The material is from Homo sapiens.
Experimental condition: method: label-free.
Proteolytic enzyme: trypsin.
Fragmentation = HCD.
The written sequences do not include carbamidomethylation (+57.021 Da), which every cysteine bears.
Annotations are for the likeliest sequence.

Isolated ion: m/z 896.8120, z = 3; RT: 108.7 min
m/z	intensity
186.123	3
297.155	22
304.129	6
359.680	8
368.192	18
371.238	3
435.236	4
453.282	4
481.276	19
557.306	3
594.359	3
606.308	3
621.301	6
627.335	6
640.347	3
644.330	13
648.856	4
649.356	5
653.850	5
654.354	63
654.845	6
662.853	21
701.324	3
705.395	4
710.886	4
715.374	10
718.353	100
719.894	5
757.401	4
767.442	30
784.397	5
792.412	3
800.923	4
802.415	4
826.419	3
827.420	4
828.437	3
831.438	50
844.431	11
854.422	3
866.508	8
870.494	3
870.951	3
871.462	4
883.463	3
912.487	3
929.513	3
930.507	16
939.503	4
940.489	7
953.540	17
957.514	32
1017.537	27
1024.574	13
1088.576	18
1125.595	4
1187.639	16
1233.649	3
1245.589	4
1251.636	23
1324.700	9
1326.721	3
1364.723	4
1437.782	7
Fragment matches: y(3) +LM(+15.99)R at 435.236; y(5) +GE at 621.301; y(6) +P at 718.353; y(6)^2 at 359.680; y(7) +L at 831.438; y(8) +V at 930.507; y(9) +S at 1017.537; y(10) +A at 1088.576; y(11) +Y at 1251.636; y(12) +I at 1364.723; b(7) at 844.431; b(8) +L at 957.514; b(10) +PA at 1125.595; b(11)^2 +Q at 627.335; b(12) +A at 1324.700; b(12)^2 at 662.853; b(13) +I at 1437.782; b(14)^2 +Y at 800.923; y(3)-CH4SO at 371.238; y(5)-CH4SO at 557.306; y(6)-CH4SO at 654.354; y(6)-NH3 at 701.324; y(7)-CH4SO at 767.442; y(8)-CH4SO at 866.508; y(9)-CH4SO at 953.540; y(10)-CH4SO at 1024.574; y(11)-CH4SO at 1187.639; b(7)-H2O at 826.419; b(8)-H2O at 939.503; b(8)-NH3 at 940.489; b(12)-H2O^2 at 653.850; b(13)-NH3^2 at 710.886; b(14)-NH3^2 at 792.412; b(16)-H2O^2 at 870.951; a(8) at 929.513; int(PAQ) at 297.155; int(PAQA) at 368.192; int(PAQAI) at 481.276
Rank 1: SKQNWSLLPAQAIYASVLPGELM(+15.99)R
Certainty: confident, 99%
Formula: C121H194N32O35S
Monoisotopic mass: 2687.4105 Da
Matched intensity: 84%
Cleavages seen: 13 of 23
From protein: Replication factor C subunit 1 (RFC1, P35251)
Protein's organism: Homo sapiens
Residues whose order the peaks leave open: S1-L7, P9-A10, G20-E21, L22-R24